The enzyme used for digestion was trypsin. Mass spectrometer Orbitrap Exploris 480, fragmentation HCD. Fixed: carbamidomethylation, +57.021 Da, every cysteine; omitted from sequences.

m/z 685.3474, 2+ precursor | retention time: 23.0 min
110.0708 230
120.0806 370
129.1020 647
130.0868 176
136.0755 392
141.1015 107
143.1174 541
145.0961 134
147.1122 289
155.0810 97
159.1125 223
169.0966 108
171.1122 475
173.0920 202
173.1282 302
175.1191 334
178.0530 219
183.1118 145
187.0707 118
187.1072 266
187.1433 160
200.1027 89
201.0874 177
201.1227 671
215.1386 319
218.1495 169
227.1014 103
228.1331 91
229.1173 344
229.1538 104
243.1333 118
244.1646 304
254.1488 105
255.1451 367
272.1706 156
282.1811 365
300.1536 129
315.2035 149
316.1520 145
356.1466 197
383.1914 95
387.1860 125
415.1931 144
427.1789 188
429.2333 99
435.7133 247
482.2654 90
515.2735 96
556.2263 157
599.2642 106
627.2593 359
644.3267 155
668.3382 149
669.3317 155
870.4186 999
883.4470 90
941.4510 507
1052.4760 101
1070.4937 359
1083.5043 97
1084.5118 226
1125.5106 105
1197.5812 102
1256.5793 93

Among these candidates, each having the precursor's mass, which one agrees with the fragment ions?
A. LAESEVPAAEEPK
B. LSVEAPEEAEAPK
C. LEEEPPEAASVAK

LSVEAPEEAEAPK, listed as B.

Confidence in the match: 99%
Assigned peaks: 147.1122 y1; 244.1646 y2; 315.2035 y3; 515.2735 y5; 644.3267 y6; 387.1860 y7 2+; 870.4186 y8; 435.7133 y8 2+; 941.4510 y9; 1070.4937 y10; 1256.5793 y12; 201.1227 b2; 429.2333 b4; 129.1020 y1-H2O; 130.0868 y1-NH3; 1052.4760 y10-H2O; 183.1118 b2-H2O; 282.1811 b3-H2O; 482.2654 b5-H2O; 173.1282 a2; 300.1536 int VEA; 316.1520 int SVE; 356.1466 int PEE; 427.1789 int EAPE; 556.2263 int PEEAE; 627.2593 int PEEAEA